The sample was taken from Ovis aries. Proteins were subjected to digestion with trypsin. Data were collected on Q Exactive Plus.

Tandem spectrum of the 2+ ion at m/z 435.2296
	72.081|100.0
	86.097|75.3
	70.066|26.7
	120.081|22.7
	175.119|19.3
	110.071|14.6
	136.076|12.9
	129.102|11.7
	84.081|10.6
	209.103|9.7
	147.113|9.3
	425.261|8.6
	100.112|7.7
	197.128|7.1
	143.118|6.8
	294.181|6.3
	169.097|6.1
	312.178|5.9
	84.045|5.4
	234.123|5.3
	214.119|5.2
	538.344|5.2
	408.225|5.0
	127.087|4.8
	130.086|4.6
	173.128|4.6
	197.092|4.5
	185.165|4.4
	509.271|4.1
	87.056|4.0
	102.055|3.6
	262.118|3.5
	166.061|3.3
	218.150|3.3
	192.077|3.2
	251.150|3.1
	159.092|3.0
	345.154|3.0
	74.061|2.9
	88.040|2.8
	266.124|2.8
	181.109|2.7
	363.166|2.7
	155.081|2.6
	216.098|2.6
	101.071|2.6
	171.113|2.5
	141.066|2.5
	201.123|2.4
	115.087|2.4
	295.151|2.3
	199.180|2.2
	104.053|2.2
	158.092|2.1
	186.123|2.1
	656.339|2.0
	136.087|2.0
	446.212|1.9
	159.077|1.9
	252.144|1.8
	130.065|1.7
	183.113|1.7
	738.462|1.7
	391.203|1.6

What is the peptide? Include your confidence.
VNFTNFK, 99%

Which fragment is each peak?
72.08 [imm(V)] | 120.08 [imm(F)] | 129.10 [y1-H2O] | 84.08 [imm(K-NH3)] | 147.11 [y1] | 294.18 [y2] | 214.12 [b2] | 408.23 [y3] | 130.09 [y1-NH3] | 197.09 [b2-NH3] | 509.27 [y4] | 87.06 [imm(N)] | 345.15 [internal NFT-H2O] | 74.06 [imm(T)] | 363.17 [internal NFT] | 186.12 [a2] | 656.34 [y5]

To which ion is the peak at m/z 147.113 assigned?
Peak m/z 147.113 -> y1: the last residue (K), charge 1+.

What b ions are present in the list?
b2.

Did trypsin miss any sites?
Zero.

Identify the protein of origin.
Cilia and flagella associated protein 52 (CFAP52, A0AC11C9A8), residues 321 to 327; number of other genes with the same peptide: 1.